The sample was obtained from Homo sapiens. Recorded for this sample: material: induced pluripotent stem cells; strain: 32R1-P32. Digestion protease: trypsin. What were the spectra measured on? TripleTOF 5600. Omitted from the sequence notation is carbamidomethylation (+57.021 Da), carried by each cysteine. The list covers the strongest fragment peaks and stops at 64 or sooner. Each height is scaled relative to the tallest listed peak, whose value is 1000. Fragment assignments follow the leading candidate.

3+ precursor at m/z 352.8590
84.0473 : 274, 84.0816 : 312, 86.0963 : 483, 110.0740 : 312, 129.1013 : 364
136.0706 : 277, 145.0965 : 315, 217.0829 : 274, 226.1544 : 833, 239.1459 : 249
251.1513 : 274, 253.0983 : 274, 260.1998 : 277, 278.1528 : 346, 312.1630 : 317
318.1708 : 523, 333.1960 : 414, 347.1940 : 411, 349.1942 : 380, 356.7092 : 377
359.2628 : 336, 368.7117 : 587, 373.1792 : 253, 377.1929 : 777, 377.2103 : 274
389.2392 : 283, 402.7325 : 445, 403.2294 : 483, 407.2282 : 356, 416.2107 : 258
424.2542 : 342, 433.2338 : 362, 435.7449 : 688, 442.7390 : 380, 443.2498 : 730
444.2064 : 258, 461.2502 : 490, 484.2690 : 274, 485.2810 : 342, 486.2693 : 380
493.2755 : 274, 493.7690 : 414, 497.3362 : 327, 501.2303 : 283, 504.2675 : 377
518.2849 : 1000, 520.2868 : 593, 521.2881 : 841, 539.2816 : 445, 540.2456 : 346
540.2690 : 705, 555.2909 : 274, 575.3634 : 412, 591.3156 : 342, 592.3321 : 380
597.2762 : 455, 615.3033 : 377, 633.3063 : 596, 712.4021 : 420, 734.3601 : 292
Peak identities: 84.0816 -> immonium K-NH3, 86.0963 -> immonium L/I, 129.1013 -> y(1)-H2O, 226.1544 -> b(2), 260.1998 -> y(2), 389.2392 -> y(3), 407.2282 -> b(4)-NH3, 416.2107 -> y(7) 2+, 424.2542 -> b(4), 518.2849 -> y(4), 539.2816 -> b(5), 615.3033 -> y(5)-H2O, 633.3063 -> y(5), 734.3601 -> y(6)
Assignment: KPPTDEELK
Reliability: fairly high, 90%
Formula: C46H77N11O17
Monoisotopic mass: 1055.5499 Da
Mass error: +5.0 ppm
Share of listed intensity explained: 25%
Bond coverage: 6 of 8
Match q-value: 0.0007
Protein match: Protein DEK (DEK, P35659)
Protein positions: 318-326
Species: Homo sapiens
Precursor neutral mass: 1055.555 Da